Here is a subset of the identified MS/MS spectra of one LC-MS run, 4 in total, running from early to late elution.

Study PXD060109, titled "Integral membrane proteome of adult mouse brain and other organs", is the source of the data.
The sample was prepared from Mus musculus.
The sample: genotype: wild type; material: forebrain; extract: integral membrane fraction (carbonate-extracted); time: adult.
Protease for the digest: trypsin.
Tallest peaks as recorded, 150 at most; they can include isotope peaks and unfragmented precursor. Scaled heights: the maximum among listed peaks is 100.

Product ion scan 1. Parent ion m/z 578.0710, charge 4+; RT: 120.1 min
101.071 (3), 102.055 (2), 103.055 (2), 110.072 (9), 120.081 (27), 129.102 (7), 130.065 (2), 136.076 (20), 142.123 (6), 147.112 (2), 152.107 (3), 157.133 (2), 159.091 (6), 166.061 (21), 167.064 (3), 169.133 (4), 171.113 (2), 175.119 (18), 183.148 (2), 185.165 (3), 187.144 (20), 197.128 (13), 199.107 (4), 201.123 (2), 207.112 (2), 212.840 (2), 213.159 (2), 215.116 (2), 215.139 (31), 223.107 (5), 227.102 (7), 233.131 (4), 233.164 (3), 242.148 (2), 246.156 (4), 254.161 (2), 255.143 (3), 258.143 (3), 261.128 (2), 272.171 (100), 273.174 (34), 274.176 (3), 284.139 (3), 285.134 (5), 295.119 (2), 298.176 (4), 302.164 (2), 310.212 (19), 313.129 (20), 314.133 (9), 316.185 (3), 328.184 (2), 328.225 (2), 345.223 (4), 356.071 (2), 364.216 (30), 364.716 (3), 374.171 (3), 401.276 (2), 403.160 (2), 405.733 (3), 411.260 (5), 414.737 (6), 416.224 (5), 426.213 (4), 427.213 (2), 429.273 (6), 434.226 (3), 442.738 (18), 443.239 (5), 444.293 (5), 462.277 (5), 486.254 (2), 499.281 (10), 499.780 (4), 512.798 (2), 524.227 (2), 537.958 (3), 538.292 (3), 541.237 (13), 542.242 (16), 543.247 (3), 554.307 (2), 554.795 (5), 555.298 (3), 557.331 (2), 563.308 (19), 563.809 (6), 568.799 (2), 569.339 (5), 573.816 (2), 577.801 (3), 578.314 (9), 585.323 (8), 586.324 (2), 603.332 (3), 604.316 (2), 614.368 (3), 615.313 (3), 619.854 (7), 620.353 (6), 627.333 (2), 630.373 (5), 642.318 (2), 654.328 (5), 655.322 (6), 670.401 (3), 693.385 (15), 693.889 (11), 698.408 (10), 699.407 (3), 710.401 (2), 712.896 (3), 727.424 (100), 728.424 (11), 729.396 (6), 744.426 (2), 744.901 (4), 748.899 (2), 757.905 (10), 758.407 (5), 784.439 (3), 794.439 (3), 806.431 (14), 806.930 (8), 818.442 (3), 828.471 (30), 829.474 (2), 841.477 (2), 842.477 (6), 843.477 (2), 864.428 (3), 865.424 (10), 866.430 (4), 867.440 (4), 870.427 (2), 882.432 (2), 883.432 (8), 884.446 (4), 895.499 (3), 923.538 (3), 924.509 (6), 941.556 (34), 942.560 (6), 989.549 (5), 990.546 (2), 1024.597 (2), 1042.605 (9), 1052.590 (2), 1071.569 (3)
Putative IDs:
- KEDLVLPEFLQLPSQRPGSR: 99%
Marked peaks: 175.12 -> y1, 416.22 -> y4, 442.74 -> y8^2, 499.28 -> y9^2, 563.31 -> y10^2, 619.85 -> y11^2, 693.39 -> y12^2, 757.91 -> y13^2, 806.43 -> y14^2, 537.96 -> y14^3, 258.14 -> b2, 486.25 -> b4, 585.32 -> b5, 698.41 -> b6, 924.51 -> b8, 1071.57 -> b9, 867.44 -> y8-NH3, 434.23 -> y8-NH3^2, 554.80 -> y10-NH3^2, 748.90 -> y13-H2O^2, 557.33 -> a5, 573.82 -> precursor-NH3^4, 298.18 -> internal-LPS, 310.21 -> internal-VLP, 328.18 -> internal-DLV, 374.17 -> internal-PEF, 615.31 -> internal-PEFLQ, 101.07 -> imm Q, 102.06 -> imm E, 120.08 -> imm F, 443.24 -> y8^2+i, 499.78 -> y9^2+i, 538.29 -> y14^3+i, 555.30 -> y10-NH3^2+i, 563.81 -> y10^2+i, 586.32 -> b5+i, 620.35 -> y11^2+i, 693.89 -> y12^2+i, 699.41 -> b6+i, 758.41 -> y13^2+i, 806.93 -> y14^2+i

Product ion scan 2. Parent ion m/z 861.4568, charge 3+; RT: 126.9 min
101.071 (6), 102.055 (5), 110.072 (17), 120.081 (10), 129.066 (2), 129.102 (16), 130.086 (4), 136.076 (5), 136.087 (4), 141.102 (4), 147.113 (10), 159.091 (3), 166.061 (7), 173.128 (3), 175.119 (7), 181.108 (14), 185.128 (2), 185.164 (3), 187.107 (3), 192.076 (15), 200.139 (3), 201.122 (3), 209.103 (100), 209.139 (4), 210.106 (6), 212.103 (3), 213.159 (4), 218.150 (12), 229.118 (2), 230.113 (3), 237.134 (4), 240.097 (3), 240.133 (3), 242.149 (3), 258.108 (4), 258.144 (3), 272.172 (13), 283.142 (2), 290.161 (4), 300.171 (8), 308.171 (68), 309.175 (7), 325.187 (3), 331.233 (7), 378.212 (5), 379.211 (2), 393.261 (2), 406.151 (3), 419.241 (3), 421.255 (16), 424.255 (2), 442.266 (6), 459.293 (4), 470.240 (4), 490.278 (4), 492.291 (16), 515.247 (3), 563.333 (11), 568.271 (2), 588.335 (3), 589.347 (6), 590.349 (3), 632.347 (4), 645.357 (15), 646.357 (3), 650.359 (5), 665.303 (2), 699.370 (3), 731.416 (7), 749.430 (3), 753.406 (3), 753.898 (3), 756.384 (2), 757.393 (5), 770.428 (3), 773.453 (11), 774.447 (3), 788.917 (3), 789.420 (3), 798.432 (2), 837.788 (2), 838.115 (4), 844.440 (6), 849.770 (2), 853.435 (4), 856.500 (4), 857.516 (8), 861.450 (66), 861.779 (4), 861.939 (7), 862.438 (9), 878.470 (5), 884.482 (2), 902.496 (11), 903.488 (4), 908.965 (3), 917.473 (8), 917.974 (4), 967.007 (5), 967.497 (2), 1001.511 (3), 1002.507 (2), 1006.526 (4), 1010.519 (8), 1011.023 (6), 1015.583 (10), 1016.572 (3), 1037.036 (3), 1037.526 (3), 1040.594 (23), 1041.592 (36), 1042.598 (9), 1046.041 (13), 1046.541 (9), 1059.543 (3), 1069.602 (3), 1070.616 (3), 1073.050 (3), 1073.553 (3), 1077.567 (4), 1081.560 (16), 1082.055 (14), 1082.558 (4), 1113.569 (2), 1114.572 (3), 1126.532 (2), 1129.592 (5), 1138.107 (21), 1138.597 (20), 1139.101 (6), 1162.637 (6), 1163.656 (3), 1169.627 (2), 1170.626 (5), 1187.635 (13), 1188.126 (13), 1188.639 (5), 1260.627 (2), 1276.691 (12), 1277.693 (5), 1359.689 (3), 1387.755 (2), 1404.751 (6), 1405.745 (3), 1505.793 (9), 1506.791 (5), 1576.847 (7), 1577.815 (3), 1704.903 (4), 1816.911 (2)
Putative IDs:
- AHVLAASVEQATQNFLEKGEQIAK: 99%
Marked peaks: 147.11 -> y1, 218.15 -> y2, 331.23 -> y3, 459.29 -> y4, 588.34 -> y5, 645.36 -> y6, 773.45 -> y7, 902.50 -> y8, 1015.58 -> y9, 1162.64 -> y10, 1276.69 -> y11, 1404.75 -> y12, 1505.79 -> y13, 753.41 -> y13^2, 1576.85 -> y14, 788.92 -> y14^2, 1704.90 -> y15, 917.47 -> y16^2, 967.01 -> y17^2, 1010.52 -> y18^2, 1046.04 -> y19^2, 1081.56 -> y20^2, 1138.11 -> y21^2, 1187.64 -> y22^2, 209.10 -> b2, 308.17 -> b3, 421.26 -> b4, 492.29 -> b5, 563.33 -> b6, 650.36 -> b7, 749.43 -> b8, 878.47 -> b9, 1006.53 -> b10, 1077.57 -> b11, 129.10 -> y1-H2O, 130.09 -> y1-NH3, 200.14 -> y2-H2O, 201.12 -> y2-NH3, 442.27 -> y4-NH3, 884.48 -> y8-H2O, 844.44 -> y15-NH3^2, 1816.91 -> y16-NH3, 908.97 -> y16-NH3^2, 1001.51 -> y18-H2O^2, 1037.04 -> y19-H2O^2, 1073.05 -> y20-NH3^2, 1129.59 -> y21-NH3^2, 290.16 -> b3-H2O, 632.35 -> b7-H2O, 731.42 -> b8-H2O, 181.11 -> a2, 393.26 -> a4, 185.13 -> internal-LA, 185.16 -> internal-VL-CO, 187.11 -> internal-SV, 209.14 -> internal-HV-CO, 212.10 -> internal-TQ-H2O, 213.16 -> internal-VL, 229.12 -> internal-VE, 230.11 -> internal-TQ, 237.13 -> internal-HV, 240.10 -> internal-EQ-H2O, 240.13 -> internal-EK-H2O, 242.15 -> internal-QI, 258.11 -> internal-EQ, 258.14 -> internal-EK, 101.07 -> imm Q, 102.06 -> imm E, 110.07 -> imm H, 120.08 -> imm F, 210.11 -> b2+i, 309.18 -> b3+i, 646.36 -> y6+i, 789.42 -> y14^2+i, 917.97 -> y16^2+i, 1011.02 -> y18^2+i, 1046.54 -> y19^2+i, 1073.55 -> y20-NH3^2+i, 1082.06 -> y20^2+i, 1082.56 -> y20^2+2i, 1277.69 -> y11+i, 1405.75 -> y12+i, 1506.79 -> y13+i

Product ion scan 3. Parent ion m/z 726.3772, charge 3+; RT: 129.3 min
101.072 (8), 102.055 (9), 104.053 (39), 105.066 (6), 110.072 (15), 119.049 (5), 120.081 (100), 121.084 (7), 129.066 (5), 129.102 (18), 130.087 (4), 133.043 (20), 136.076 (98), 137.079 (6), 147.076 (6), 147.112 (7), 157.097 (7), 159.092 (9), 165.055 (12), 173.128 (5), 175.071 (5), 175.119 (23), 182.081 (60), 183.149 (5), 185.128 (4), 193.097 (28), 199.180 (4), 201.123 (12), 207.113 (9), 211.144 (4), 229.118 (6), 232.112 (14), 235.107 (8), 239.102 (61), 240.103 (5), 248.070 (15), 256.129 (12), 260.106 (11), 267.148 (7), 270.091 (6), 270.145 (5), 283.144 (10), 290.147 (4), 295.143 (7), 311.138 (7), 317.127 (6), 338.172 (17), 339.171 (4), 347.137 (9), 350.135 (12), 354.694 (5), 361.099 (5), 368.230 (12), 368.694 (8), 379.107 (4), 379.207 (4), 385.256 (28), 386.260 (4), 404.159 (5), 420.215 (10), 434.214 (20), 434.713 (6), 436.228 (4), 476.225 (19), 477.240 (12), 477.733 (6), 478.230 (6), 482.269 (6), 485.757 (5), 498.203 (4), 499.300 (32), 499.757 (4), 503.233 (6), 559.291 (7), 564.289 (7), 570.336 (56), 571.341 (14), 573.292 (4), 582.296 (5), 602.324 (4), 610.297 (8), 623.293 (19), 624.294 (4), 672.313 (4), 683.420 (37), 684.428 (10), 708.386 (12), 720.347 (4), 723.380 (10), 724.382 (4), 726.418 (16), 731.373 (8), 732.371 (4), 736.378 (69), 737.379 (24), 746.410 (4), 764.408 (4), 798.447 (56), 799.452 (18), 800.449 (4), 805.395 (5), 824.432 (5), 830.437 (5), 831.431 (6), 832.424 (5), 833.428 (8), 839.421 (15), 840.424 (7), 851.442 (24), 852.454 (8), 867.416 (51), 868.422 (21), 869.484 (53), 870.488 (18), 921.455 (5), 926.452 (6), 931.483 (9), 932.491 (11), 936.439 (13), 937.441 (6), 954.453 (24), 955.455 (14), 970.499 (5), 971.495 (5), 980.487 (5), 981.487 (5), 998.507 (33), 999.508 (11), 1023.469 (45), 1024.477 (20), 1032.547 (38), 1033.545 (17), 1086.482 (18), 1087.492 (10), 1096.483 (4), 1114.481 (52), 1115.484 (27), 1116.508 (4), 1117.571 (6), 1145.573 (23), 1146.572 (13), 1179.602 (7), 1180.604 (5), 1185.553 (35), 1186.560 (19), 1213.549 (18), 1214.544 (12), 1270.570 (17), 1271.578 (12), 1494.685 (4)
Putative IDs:
- SSLGQHLQFFYADLANPIR: 99%
Marked peaks: 175.12 -> y1, 385.26 -> y3, 499.30 -> y4, 570.34 -> y5, 683.42 -> y6, 798.45 -> y7, 869.48 -> y8, 1032.55 -> y9, 175.07 -> b2, 610.30 -> b6, 723.38 -> b7, 851.44 -> b8, 998.51 -> b9, 499.76 -> b9^2, 1145.57 -> b10, 573.29 -> b10^2, 368.23 -> y3-NH3, 482.27 -> y4-NH3, 270.15 -> b3-H2O, 833.43 -> b8-H2O, 980.49 -> b9-H2O, 981.49 -> b9-NH3, 564.29 -> b10-H2O^2, 147.08 -> a2, 582.30 -> a6, 173.13 -> internal-SL-CO, 183.15 -> internal-PI-CO, 185.13 -> internal-LA, 201.12 -> internal-SL, 207.11 -> internal-YA-CO, 211.14 -> internal-PI, 229.12 -> internal-DL, 235.11 -> internal-YA, 267.15 -> internal-FF-CO, 283.14 -> internal-FY-CO, 295.14 -> internal-FF, 311.14 -> internal-FY, 350.14 -> internal-YAD, 379.21 -> internal-QHL, 436.23 -> internal-LGQH, 101.07 -> imm Q, 110.07 -> imm H, 120.08 -> imm F, 136.08 -> imm Y, 121.08 -> imm F+i, 137.08 -> imm Y+i, 386.26 -> y3+i, 571.34 -> y5+i, 684.43 -> y6+i, 724.38 -> b7+i, 799.45 -> y7+i, 800.45 -> y7+2i, 870.49 -> y8+i, 999.51 -> b9+i, 1033.55 -> y9+i, 1146.57 -> b10+i

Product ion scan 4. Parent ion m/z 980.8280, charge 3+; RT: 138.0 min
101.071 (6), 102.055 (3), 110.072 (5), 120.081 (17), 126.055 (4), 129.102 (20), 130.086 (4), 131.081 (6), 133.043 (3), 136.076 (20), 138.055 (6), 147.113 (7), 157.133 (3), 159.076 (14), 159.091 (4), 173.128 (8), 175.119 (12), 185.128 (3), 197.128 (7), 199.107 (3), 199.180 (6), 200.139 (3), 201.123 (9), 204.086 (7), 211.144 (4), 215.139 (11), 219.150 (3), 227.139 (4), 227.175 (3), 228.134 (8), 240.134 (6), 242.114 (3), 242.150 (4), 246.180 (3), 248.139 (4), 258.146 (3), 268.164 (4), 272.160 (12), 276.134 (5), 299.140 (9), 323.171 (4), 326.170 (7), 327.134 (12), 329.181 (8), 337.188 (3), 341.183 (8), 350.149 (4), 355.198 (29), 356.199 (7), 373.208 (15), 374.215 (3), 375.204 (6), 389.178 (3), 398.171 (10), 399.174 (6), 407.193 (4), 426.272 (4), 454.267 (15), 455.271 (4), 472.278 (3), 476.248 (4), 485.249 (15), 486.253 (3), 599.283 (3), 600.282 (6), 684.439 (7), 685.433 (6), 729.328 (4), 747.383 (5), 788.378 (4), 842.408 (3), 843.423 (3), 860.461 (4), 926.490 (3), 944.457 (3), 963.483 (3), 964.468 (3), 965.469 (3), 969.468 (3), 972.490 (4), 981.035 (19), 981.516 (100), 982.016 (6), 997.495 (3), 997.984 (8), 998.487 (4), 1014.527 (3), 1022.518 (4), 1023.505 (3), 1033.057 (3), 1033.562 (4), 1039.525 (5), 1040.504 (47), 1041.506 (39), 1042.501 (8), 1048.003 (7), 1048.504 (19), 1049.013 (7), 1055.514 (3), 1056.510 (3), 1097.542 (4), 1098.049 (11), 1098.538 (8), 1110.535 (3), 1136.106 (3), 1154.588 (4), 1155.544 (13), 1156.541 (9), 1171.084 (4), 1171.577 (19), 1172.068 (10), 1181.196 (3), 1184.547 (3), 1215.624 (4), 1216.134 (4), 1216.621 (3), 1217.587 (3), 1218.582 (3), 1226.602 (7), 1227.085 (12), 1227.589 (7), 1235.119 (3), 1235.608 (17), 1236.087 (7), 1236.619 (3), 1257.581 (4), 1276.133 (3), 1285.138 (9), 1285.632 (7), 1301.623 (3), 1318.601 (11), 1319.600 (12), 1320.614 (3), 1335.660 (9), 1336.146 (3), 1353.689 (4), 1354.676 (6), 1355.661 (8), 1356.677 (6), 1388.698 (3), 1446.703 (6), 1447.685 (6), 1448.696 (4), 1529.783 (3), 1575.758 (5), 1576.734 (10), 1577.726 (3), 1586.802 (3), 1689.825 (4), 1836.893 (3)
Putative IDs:
- SALTVQFVTGTFIEKYDPTIEDFYR: 99%
Marked peaks: 175.12 -> y1, 485.25 -> y3, 600.28 -> y4, 729.33 -> y5, 842.41 -> y6, 1040.50 -> y8, 1155.54 -> y9, 1318.60 -> y10, 1446.70 -> y11, 1575.76 -> y12, 788.38 -> y12^2, 997.50 -> y16^2, 1048.00 -> y17^2, 1097.54 -> y18^2, 1235.12 -> y20^2, 159.08 -> b2, 272.16 -> b3, 373.21 -> b4, 472.28 -> b5, 1171.08 -> b21^2, 1226.60 -> y20-NH3^2, 1276.13 -> y21-NH3^2, 355.20 -> b4-H2O, 454.27 -> b5-H2O, 1235.61 -> b12-NH3, 1098.05 -> b20-NH3^2, 131.08 -> a2, 157.13 -> internal-AL-CO, 173.13 -> internal-TV-CO, 185.13 -> internal-AL, 197.13 -> internal-LT-H2O, 199.11 -> internal-PT, 200.14 -> internal-VQ-CO, 201.12 -> internal-TV, 215.14 -> internal-LT, 228.13 -> internal-VQ, 240.13 -> internal-EK-H2O, 248.14 -> internal-QF-CO, 258.15 -> internal-EK, 276.13 -> internal-QF, 329.18 -> internal-TVQ, 375.20 -> internal-VQF, 407.19 -> internal-KYD, 476.25 -> internal-TVQF, 101.07 -> imm Q, 102.06 -> imm E, 120.08 -> imm F, 136.08 -> imm Y, 356.20 -> b4-H2O+i, 374.22 -> b4+i, 455.27 -> b5-H2O+i, 486.25 -> y3+i, 1041.51 -> y8+i, 1042.50 -> y8+2i, 1156.54 -> y9+i, 1236.62 -> b12-NH3+i, 1319.60 -> y10+i, 1320.61 -> y10+2i